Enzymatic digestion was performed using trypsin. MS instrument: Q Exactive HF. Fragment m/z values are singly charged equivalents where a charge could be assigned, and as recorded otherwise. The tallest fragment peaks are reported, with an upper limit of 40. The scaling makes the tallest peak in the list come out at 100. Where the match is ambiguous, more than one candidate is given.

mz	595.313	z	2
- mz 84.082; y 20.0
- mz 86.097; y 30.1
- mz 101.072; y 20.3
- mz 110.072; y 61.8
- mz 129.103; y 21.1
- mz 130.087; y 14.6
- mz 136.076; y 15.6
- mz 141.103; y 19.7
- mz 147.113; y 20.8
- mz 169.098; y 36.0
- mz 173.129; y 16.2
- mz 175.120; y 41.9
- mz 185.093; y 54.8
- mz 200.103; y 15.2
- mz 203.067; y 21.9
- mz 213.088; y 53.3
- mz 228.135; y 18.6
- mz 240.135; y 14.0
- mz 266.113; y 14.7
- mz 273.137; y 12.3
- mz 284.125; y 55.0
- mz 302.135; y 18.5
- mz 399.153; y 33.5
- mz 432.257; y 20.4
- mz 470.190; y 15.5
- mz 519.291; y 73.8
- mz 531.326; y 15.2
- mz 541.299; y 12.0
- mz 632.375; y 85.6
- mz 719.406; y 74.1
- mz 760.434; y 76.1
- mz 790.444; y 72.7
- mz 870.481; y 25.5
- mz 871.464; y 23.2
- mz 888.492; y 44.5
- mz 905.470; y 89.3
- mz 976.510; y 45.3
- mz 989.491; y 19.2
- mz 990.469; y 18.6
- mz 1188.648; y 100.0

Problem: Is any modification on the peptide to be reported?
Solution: No, nothing to report.

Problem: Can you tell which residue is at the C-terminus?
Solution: Arginine, i.e. R.

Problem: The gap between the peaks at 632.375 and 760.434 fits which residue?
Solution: The interval measures 128.059 and matches glutamine (Q), residue mass 128.059.

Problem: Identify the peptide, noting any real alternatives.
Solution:
* SDVQQLSGTVR (firm)

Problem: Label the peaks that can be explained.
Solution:
y1+	175.120
y4+	432.257
y5+	519.291
y6+	632.375
y7+	760.434
y8+	888.492
b2+	203.067
b3+	302.135
y8-H2O+	870.481
y8-NH3+	871.464
b3-H2O+	284.125
L/I immonium	86.097
Q immonium	101.072